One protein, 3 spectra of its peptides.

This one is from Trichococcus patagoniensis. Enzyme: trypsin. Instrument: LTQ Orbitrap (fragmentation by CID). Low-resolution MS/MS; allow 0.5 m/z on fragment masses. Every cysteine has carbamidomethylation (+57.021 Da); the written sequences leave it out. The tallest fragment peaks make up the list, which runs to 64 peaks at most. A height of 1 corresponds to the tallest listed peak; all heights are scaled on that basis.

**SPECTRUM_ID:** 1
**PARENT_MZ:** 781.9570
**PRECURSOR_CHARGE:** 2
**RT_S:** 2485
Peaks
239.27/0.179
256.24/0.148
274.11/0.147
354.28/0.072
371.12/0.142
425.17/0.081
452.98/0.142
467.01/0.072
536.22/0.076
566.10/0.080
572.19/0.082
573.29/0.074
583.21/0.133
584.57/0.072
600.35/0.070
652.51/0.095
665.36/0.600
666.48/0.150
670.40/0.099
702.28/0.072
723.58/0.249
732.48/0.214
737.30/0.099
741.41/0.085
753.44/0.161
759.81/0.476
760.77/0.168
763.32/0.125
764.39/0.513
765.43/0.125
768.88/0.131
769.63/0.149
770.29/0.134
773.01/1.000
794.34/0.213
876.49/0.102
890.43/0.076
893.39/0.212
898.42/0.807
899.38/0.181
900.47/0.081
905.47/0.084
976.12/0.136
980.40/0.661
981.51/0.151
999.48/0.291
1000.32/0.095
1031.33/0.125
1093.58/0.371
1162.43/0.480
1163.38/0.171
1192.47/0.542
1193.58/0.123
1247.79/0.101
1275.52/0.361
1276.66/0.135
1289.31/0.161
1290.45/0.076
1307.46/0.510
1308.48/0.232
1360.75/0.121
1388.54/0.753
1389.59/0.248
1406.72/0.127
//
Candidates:
  VRDVLSVETYLLR - almost certain, 99%
Interpreted peaks: p-H2O²⁺ = 773.01, b8 = 898.42, b12 = 1388.54, y8 = 980.40, y5 = 665.36, y10 = 1192.47, y11 = 1307.46, b10 = 1162.43, y9 = 1093.58, b11 = 1275.52, b9 = 999.48, b12 isotope = 1389.59, y11 isotope = 1308.48, y12²⁺ = 732.48, y6 = 794.34, y7 = 893.39, b8 isotope = 899.38, b10 isotope = 1163.38, y5 isotope = 666.48, b2 = 256.24, b4-NH3 = 452.98, b3 = 371.12, b11 isotope = 1276.66, b5 = 583.21, y10 isotope = 1193.58, b6 = 670.40, b9 isotope = 1000.32, b5-NH3 = 566.10, b3-NH3 = 354.28

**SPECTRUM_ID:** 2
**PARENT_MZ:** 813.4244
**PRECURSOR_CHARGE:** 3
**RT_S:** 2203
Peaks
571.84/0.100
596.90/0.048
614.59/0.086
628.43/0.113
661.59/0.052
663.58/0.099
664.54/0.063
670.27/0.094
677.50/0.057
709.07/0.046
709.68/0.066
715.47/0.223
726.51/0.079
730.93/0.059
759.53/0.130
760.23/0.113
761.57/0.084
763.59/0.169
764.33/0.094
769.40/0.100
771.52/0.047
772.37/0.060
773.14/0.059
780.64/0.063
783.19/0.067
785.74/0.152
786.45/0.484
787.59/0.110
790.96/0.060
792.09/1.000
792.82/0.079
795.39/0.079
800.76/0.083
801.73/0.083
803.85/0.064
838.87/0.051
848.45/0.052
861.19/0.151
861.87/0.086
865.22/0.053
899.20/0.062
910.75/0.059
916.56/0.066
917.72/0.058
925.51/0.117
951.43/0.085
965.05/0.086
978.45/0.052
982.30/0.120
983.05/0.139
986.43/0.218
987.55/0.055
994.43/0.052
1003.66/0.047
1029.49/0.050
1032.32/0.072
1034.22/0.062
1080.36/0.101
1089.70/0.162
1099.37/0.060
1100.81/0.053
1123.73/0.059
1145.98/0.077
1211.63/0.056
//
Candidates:
  M(+15.99)IDVNKFESMQISLASPDKIR - almost certain, 99%
Interpreted peaks: y7 = 786.45, y6 = 715.47, y9 = 986.43, y19²⁺ = 1089.70, y16²⁺ = 925.51, y5 = 628.43, y7 isotope = 787.59, b9 = 1080.36, y7-NH3 = 769.40, b11²⁺ = 670.27, y11²⁺ = 614.59, b13-H2O²⁺ = 761.57, b10 = 1211.63, y9 isotope = 987.55

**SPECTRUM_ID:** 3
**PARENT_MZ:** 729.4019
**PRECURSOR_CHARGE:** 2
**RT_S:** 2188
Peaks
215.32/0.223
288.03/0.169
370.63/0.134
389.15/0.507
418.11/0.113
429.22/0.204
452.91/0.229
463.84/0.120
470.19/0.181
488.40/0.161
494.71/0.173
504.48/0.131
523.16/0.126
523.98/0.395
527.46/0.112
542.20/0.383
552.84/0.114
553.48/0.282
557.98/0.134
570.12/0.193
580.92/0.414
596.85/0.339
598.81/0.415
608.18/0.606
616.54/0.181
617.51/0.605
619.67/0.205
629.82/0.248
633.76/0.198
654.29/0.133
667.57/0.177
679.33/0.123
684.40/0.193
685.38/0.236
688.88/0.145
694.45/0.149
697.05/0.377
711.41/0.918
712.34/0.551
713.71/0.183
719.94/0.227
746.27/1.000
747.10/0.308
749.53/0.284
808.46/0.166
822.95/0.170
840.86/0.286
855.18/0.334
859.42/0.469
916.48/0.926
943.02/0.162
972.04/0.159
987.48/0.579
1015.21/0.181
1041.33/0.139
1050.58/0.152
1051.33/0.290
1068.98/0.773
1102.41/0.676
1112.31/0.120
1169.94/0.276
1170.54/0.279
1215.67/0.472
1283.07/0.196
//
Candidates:
  EIIDAGIEEVTIR - almost certain, 99%
Interpreted peaks: y6 = 746.27, y8 = 916.48, y10 = 1102.41, y11²⁺ = 608.18, y9 = 987.48, y3 = 389.15, y11 = 1215.67, y7 = 859.42, b5 = 542.20, y6 isotope = 747.10, b11 = 1170.54, y2 = 288.03, y4 = 488.40

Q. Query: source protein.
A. DNA-directed RNA polymerase subunit beta' (rpoC, A0A2T5IJC0).

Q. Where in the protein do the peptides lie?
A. MIDVNKFESMQISLASPDKIR (1-21), EIIDAGIEEVTIR (875-887), VRDVLSVETYLLR (1038-1050).

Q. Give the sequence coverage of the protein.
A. Sequence coverage: 47/1214 residues, 4%.